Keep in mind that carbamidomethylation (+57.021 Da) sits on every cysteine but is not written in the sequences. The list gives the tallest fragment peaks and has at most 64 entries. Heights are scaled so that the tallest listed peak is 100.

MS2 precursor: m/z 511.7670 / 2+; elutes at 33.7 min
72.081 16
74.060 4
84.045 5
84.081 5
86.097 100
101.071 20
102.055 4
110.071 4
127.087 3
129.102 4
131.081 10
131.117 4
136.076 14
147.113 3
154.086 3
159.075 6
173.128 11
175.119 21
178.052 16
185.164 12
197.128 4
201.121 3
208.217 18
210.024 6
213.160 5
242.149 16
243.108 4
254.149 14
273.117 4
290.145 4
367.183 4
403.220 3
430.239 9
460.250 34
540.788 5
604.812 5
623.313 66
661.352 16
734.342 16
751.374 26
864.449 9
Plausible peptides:
1. ASLQYGLDR | 99%
Molecular formula: C44H71N13O15; Monoisotopic mass: 1021.5193 Da; Matched intensity: 72%; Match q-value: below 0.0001; Source protein: Isocitrate dehydrogenase [NADP] (RAM_04255, A0A9R0U699); Protein's organism: Amycolatopsis mediterranei; Order not shown by the fragments: A1-S2, G6-L7
Fragment annotation:
  175.119 y1
  290.145 y2
  460.250 y4
  623.313 y5
  751.374 y6
  864.449 y7
  159.075 b2
  273.117 y2-NH3
  734.342 y6-NH3
  367.183 y6-H2O(2+)
  254.149 b3-H2O
  131.081 a2
  173.128 internal SL-CO
  201.121 internal SL
  242.149 internal LQ
  84.045 Imm-Q-NH3
  86.097 Imm-L/I
  101.071 Imm-Q
  136.076 Imm-Y

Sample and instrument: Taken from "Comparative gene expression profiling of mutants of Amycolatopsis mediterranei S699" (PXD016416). The sample is from Amycolatopsis mediterranei S699. Conditions of this sample: material: cells. Proteins were subjected to digestion with trypsin. The spectra were recorded on Q Exactive.